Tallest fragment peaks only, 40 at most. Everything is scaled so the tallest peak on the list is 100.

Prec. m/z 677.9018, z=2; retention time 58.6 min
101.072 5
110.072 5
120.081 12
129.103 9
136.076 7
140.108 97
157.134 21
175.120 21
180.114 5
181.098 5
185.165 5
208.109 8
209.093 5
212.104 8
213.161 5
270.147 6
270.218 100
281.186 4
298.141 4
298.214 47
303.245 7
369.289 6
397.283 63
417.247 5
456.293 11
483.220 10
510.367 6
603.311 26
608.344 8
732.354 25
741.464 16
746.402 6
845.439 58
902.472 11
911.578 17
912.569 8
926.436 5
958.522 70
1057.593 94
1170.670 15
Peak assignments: a2 (270.218), y9 (1057.593), y8 (958.522), b3 (397.283), y7 (845.439), b2 (298.214), y5 (603.311), y6 (732.354), y1 (175.120), a1 (157.134), y10 (1170.670), a3 (369.289), b4 (510.367), y3 (417.247), internal-LV-CO (185.165), internal-LV (213.161), b2-NH3 (281.186)
Possible peptides:
  K(+56.03)LVILEGELER (good, 90%)
Molecular formula: C61H107N15O19 | Calculated monoisotopic mass: 1353.7868 Da | Precursor mass error: +1.7 ppm | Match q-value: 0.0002 | Order not fixed by the main ion series: G7-E8, L9-E10

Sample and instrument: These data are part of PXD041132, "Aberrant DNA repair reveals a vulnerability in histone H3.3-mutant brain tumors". In terms of species, the sample is from Homo sapiens. Conditions of this sample: strain: U2OS; material: cells (histone gel bands from total extract). Enzyme: trypsin. Recorded with HCD fragmentation (instrument: Q Exactive HF).